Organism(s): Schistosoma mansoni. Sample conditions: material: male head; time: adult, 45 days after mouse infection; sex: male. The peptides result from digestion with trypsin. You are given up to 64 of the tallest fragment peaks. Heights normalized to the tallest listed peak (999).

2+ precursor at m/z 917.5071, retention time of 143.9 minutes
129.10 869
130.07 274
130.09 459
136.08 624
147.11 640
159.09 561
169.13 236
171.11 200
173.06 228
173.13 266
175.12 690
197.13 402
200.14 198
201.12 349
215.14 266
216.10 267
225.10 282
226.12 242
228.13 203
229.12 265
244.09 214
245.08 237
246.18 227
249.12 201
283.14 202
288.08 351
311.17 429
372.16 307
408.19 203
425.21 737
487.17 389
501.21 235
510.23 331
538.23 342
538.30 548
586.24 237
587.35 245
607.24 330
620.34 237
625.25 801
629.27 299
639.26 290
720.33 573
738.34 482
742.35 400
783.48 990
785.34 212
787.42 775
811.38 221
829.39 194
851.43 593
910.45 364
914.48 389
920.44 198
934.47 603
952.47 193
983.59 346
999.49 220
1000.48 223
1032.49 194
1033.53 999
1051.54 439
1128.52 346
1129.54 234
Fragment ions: y1 +K 147.11, y2 +V 246.18, y5 +NNL 587.35, y7 +PV 783.48, y9 +TV 983.59, b3 +DDG 288.08, b5 +LH 538.23, b6 +S 625.25, b7 +L 738.34, b8 +I 851.43, b9 +T 952.47, b10 +V 1051.54, y1-H2O 129.10, y1-NH3 130.09, b6-H2O 607.24, b7-H2O 720.33, b9-H2O 934.47, b10-H2O 1033.53, a5 510.23, int. PVN 311.17, int. PVNN 425.21, int. PVNNL 538.30
Candidates:
  DDGLHSLITVPVNNLVK (high)
Formula: C81H136N22O26
Theoretical neutral mass: 1832.9996 Da
Mass error: +0.0 ppm
Intensity explained: 48%
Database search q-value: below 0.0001